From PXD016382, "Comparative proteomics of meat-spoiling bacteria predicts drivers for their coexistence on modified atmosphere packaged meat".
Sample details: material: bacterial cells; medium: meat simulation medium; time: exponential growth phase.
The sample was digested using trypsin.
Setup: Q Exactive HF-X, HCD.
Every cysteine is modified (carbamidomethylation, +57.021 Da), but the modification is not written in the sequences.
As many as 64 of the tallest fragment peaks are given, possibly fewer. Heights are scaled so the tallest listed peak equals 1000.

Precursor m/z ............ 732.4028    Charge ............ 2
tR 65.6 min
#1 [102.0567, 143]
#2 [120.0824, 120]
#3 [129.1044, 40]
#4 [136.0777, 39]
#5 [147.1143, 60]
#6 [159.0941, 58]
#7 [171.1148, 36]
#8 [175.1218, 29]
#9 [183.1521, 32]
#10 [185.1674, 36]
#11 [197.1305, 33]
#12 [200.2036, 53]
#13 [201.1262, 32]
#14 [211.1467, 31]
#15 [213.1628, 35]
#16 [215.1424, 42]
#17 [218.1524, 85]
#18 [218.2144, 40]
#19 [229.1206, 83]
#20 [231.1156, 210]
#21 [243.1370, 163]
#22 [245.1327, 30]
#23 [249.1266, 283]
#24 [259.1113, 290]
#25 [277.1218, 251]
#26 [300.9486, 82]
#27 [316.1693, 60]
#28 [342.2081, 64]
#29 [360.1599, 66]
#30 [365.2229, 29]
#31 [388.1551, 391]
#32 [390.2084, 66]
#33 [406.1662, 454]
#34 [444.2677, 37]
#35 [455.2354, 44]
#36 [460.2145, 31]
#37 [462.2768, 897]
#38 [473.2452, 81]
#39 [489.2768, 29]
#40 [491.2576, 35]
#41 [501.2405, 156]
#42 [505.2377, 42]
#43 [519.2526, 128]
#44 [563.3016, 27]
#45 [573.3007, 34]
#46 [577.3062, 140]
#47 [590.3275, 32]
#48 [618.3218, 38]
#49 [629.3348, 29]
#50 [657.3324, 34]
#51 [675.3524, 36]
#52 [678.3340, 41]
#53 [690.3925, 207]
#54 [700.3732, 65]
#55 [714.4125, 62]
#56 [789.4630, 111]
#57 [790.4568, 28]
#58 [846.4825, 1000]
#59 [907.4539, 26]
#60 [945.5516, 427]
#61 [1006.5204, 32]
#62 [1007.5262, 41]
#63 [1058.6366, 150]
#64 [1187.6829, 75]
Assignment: EFELVGVLDPFAK
Match probability: 0.99
PTMs: none; Calculated mass: 1462.7708 Da; Explained intensity: 84%; Residues the ladder does not order: E1-F2
Marked peaks:
846.4825: y8
462.2768: y4
406.1662: b3
945.5516: y9
388.1551: b3-H2O
259.1113: b2-H2O
249.1266: a2
277.1218: b2
690.3925: y6
243.1370: internal-EL
501.2405: b4-H2O
1058.6366: y10
102.0567: a1
577.3062: y5
519.2526: b4
120.0824: immonium F
789.4630: y7
218.1524: y2
229.1206: internal-LD
473.2452: internal-LDPF
1187.6829: y11
360.1599: internal-DPF
390.2084: internal-FEL
342.2081: internal-ELV
147.1143: y1
316.1693: internal-PFA
215.1424: internal-EL-CO
129.1044: y1-H2O
618.3218: b5
444.2677: y4-H2O
185.1674: internal-LV-CO
491.2576: a4
213.1628: internal-LV
657.3324: b6-H2O
590.3275: a5
201.1262: y2-NH3
245.1327: internal-PF
489.2768: internal-FELV
365.2229: y3